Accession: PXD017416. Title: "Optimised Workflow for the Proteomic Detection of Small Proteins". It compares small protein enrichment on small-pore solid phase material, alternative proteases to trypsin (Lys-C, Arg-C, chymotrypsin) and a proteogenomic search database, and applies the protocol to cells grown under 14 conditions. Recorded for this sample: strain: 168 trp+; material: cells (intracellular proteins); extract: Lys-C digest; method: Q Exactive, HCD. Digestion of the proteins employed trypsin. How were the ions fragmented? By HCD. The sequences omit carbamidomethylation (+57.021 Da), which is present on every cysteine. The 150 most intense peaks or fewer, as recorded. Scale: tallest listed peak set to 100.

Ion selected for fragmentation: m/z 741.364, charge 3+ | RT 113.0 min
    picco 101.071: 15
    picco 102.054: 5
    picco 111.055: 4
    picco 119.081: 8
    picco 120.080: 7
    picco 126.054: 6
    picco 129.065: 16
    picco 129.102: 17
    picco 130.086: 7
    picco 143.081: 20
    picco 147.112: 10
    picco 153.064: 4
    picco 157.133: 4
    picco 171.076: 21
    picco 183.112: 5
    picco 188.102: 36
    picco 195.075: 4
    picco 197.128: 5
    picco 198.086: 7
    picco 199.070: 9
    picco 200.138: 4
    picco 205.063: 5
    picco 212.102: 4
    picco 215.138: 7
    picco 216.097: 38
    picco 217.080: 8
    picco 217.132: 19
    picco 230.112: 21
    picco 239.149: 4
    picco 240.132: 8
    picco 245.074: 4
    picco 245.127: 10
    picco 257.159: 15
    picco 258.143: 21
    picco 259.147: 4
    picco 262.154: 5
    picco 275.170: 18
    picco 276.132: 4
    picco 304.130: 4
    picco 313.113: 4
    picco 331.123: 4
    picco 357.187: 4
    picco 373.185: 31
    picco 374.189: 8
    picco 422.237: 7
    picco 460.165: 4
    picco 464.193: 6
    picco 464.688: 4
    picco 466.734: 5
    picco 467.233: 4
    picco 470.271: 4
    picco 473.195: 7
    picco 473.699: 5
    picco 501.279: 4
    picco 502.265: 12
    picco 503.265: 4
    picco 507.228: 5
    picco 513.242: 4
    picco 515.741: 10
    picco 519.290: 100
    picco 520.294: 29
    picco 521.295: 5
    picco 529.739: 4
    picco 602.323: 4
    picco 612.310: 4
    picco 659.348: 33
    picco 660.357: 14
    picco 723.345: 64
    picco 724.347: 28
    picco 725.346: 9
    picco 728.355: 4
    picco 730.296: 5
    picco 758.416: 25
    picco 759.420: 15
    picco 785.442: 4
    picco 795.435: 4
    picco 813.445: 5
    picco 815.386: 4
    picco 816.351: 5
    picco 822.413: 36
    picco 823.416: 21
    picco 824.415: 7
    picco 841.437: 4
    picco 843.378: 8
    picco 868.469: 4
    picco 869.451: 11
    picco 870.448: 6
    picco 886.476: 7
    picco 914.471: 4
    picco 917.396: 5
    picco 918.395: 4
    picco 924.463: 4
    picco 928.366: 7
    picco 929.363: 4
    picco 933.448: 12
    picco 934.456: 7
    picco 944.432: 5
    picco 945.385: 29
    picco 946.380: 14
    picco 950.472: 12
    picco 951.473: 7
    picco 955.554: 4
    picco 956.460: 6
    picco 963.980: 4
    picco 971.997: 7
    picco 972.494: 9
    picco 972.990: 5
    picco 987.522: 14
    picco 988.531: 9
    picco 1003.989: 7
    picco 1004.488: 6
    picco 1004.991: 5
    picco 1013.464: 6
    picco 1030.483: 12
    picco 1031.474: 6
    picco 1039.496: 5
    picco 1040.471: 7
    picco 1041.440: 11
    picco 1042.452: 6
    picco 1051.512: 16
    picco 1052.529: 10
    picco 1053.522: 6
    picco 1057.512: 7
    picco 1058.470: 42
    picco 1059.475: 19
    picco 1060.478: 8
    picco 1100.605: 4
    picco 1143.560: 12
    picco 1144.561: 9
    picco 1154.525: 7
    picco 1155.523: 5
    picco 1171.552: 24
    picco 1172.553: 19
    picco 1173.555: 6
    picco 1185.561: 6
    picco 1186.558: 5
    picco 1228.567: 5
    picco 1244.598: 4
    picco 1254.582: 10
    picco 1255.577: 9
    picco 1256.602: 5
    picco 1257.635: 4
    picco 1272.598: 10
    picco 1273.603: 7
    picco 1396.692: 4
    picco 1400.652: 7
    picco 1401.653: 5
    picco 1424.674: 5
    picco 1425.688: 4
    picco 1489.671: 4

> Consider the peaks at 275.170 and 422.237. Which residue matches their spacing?
The separation is 147.067, consistent with phenylalanine (F) at residue mass 147.068.

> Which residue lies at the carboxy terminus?
Lysine, K.

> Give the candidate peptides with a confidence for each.
NTDEEARELLTQVGM[Oxidation]PFQK (almost certain)

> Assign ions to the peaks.
- y1, 147.112
- y2, 275.170
- y3, 422.237
- y4, 519.290
- y6, 723.345
- y7, 822.413
- y8, 950.472
- y9, 1051.512
- y17^2+, 1003.989
- b2, 216.097
- b3, 331.123
- b4, 460.165
- b7, 816.351
- b8, 945.385
- b8^2+, 473.195
- b9, 1058.470
- b9^2+, 529.739
- b10, 1171.552
- b11, 1272.598
- b12, 1400.652
- y1-18, 129.102
- y1-17, 130.086
- y2-18, 257.159
- y2-17, 258.143
- y4-18, 501.279
- y4-17, 502.265
- y5-64, 602.323
- y6-64, 659.348
- y7-64, 758.416
- y8-64, 886.476
- y8-17, 933.448
- y9-64, 987.522
- y10-64, 1100.605
- y17-64^2+, 971.997
- b2-18, 198.086
- b2-17, 199.070
- b3-18, 313.113
- b8-17, 928.366
- b8-18^2+, 464.193
- b8-17^2+, 464.688
- b9-17, 1041.440
- b10-17, 1154.525
- b11-18, 1254.582
- a2, 188.102
- a8, 917.396
- a10, 1143.560
- a11, 1244.598
- int. LT-18, 197.128
- int. GM[Oxidation], 205.063
- int. TQ-18, 212.102
- int. LT, 215.138
- int. TD, 217.080
- int. PF-28, 217.132
- int. TQ, 230.112
- int. DE, 245.074
- int. PF, 245.127
- int. FQ, 276.132
- int. VGM[Oxidation], 304.130
- int. EAR, 357.187
- int. PFQ, 373.185
- int. AREL, 470.271
- imm. Q, 101.071
- imm. E, 102.054
- imm. F, 120.080
- y2-17 13C, 259.147
- int. PFQ 13C, 374.189
- b8^2+ 13C, 473.699
- y4-17 13C, 503.265
- y4 13C, 520.294
- y4 13C2, 521.295
- y6-64 13C, 660.357
- y6 13C, 724.347
- y6 13C2, 725.346
- y7-64 13C, 759.420
- y7 13C, 823.416
- y7 13C2, 824.415
- a8 13C, 918.395
- b8-17 13C, 929.363
- y8-17 13C, 934.456
- b8 13C, 946.380
- y8 13C, 951.473
- y17-64^2+ 13C, 972.494
- y17-64^2+ 13C2, 972.990
- y9-64 13C, 988.531
- y17^2+ 13C, 1004.488
- y17^2+ 13C2, 1004.991
- b9-17 13C, 1042.452
- b9 13C, 1059.475
- b9 13C2, 1060.478
- a10 13C, 1144.561
- b10-17 13C, 1155.523
- b10 13C, 1172.553
- b10 13C2, 1173.555
- b11-18 13C, 1255.577
- b11 13C, 1273.603
- b12 13C, 1401.653

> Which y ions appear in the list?
y1, y2, y3, y4, y6, y7, y8, y9 and y17.

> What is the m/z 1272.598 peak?
The annotation at m/z 1272.598 is b11, which stands for the first 11 residues (NTDEEARELLT), charge 1+.

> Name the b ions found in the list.
b2, b3, b4, b7, b8, b9, b10, b11 and b12.

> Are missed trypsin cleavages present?
The peptide has 1, after R7.